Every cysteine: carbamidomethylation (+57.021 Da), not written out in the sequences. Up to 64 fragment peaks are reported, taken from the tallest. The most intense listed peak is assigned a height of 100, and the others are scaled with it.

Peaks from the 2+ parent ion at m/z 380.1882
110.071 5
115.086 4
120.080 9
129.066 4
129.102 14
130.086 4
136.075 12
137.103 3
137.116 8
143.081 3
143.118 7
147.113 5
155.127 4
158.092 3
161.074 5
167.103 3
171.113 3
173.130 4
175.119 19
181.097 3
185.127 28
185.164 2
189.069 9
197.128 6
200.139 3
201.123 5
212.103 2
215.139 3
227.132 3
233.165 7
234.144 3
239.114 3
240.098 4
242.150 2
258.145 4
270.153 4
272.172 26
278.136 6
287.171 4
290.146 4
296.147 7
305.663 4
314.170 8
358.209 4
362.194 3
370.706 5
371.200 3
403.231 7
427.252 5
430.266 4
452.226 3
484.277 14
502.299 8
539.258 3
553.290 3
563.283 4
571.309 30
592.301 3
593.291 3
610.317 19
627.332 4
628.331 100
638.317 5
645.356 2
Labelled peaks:
ion	m/z
int GI-CO	143.12
a2	161.07
int GI	171.11
y1	185.13
b2	189.07
int SGI	258.15
y6-H2O++	305.66
y2	314.17
y3	427.25
y4	484.28
y5	571.31
y6-H2O	610.32
y6	628.33
Proposed sequence: MGSGIER(+10.01) (confidence 99%)
Modified residues: a heavy SILAC label on R7 | Monoisotopic mass: 758.3620 Da | Precursor mass error: -0.3 ppm | Intensity explained: 47% | Cleavages seen: 6 of 6 | From protein: Heterogeneous nuclear ribonucleoprotein M (HNRNPM, P52272) | Residues: 450-456 | Neutral mass: 758.362 Da | Stretches of unproven order: none

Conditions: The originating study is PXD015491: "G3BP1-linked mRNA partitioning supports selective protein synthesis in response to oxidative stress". The biological source of the sample is Homo sapiens. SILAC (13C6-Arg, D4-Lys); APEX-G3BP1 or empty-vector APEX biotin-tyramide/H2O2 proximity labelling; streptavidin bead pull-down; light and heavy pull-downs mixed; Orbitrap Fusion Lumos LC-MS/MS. Conditions of this sample: strain: PC-3; material: cells; extract: streptavidin pull-down of APEX-biotinylated proteins; silac mix: light empty-vector APEX control and heavy APEX-G3BP1. The protein sample was treated with trypsin for digestion. Instrument and fragmentation method: Orbitrap Fusion Lumos, HCD.